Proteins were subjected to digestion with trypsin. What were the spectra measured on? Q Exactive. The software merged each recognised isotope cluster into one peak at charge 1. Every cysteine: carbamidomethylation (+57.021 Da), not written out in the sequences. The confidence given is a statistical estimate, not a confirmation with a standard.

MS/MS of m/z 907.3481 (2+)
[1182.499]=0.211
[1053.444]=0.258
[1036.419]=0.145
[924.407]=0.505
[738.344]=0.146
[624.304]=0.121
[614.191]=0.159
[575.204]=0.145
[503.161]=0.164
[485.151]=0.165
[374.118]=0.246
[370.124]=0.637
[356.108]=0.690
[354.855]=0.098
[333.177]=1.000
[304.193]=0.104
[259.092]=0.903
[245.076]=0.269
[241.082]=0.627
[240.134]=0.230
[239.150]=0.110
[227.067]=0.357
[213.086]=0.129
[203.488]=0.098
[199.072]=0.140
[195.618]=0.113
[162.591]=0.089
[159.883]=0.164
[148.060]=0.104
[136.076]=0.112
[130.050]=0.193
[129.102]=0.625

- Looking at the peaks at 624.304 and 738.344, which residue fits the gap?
  The peaks are 114.040 apart, matching asparagine (N) with residue mass 114.043.

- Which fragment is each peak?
  y1 +E at 148.060, y3 +KG at 333.177, y5 +YQ at 624.304, y6 +N at 738.344, y8 +GE at 924.407, y9 +E at 1053.444, y10 +E at 1182.499, b2 +ED at 245.076, b3 +E at 374.118, b4 +E at 503.161, y1-H2O at 130.050, y9-NH3 at 1036.419, b2-H2O at 227.067, b3-H2O at 356.108, b4-H2O at 485.151, b5-H2O at 614.191, int(EE-H2O) at 241.082, int(EE) at 259.092, imm Y at 136.076

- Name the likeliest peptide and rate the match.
  EDEEEEEGENYQKGE
P(correct): 99%

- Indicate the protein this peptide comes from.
  Secretogranin-1 (CHGB, P05060), residues 163 to 177.

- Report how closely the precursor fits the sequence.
  Since the calculated m/z is 907.3478, the error works out to +0.4 ppm.

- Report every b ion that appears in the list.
  b2, b3 and b4.

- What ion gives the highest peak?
  m/z 333.177 corresponds to y3, i.e. the last 3 residues (KGE), charge 1+.